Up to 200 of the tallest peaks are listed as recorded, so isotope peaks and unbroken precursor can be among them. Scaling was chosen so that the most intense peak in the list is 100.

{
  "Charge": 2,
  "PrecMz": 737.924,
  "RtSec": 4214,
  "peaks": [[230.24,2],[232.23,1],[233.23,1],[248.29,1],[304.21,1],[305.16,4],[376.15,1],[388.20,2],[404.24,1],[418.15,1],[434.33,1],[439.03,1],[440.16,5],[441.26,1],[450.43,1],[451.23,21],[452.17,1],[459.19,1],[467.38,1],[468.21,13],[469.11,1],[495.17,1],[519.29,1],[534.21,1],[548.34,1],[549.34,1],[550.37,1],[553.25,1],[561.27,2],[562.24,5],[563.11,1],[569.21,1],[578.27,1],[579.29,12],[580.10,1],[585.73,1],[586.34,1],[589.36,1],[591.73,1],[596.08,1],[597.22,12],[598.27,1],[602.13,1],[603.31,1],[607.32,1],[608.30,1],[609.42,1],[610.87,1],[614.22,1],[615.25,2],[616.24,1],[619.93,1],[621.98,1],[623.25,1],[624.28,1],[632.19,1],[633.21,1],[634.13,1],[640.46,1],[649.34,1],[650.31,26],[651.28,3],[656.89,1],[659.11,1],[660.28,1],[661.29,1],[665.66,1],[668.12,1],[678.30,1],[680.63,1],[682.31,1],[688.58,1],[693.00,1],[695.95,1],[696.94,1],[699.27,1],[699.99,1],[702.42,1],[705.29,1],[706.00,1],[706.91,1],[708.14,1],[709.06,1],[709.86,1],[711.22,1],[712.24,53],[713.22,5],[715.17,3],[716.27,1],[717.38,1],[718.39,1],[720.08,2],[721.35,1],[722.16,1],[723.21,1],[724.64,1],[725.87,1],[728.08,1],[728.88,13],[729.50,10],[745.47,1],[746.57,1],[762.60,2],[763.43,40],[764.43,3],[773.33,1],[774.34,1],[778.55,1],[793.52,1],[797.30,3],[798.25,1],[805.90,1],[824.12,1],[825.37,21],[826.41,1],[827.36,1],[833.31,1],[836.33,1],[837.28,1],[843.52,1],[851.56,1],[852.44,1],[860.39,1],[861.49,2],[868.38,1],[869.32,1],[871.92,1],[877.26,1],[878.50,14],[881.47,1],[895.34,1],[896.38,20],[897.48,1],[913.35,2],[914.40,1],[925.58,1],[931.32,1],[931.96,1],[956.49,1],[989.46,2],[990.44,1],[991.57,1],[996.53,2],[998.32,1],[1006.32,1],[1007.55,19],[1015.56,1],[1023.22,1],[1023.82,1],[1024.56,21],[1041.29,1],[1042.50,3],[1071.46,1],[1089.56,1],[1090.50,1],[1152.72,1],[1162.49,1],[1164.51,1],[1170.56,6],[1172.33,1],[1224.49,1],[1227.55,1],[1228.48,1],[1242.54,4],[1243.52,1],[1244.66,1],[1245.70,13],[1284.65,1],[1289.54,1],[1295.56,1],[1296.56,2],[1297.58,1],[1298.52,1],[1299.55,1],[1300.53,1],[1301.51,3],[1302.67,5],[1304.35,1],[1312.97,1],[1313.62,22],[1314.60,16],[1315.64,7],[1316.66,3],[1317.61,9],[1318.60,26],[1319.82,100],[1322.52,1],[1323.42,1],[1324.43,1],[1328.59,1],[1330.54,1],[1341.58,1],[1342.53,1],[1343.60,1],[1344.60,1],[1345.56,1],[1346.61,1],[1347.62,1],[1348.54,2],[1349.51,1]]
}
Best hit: (tmtpro)-YEDIAQK(tmtpro) (prob. 99%)
PTMs: a TMTpro tag on the N-terminus and a TMTpro tag on K7; Elemental formula: C54[13C]14H109N11[15N]4O20; Theoretical neutral mass: 1473.8324 Da; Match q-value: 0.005; Protein: Keratin, type II cytoskeletal 1 (KRT1, P04264); Residues: 358-364; Protein's organism: Homo sapiens; Observed mass: 1473.833 Da; Order taken from the database: none
Explained peaks: b3 (712.24), y4 (763.43), y3 (650.31), b4 (825.37), b6 (1024.56), y1 (451.23), b5 (896.38), y6 (1007.55), y5 (878.50), b1 (468.21), parent-H2O++ (728.88), y2 (579.29), b2 (597.22), y2-NH3 (562.24), a1 (440.16), b3 isotope (713.22), y4 isotope (764.43), a4 (797.30), y3 isotope (651.28), y6-H2O (989.46), a6 (996.53), b4 isotope (826.41), y1 isotope (452.17), b5 isotope (897.48), y2 isotope (580.10), b1 isotope (469.11), b2 isotope (598.27), y2-NH3 isotope (563.11), y6-H2O isotope (990.44)

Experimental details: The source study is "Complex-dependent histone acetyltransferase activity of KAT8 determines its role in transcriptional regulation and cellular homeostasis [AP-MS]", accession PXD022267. The sample originates from Homo sapiens. Recorded for this sample: strain: THP-1; material: cells, anti-FLAG immunoprecipitate; treatment: anti-FLAG pull-down; mixed bait: parental, FLAG-KANSL2, FLAG-KANSL3, FLAG-KAT8. The protein sample was treated with trypsin for digestion. MS/MS on Orbitrap Fusion Lumos, fragmentation by CID. Expect fragment mass errors of up to 0.5 m/z.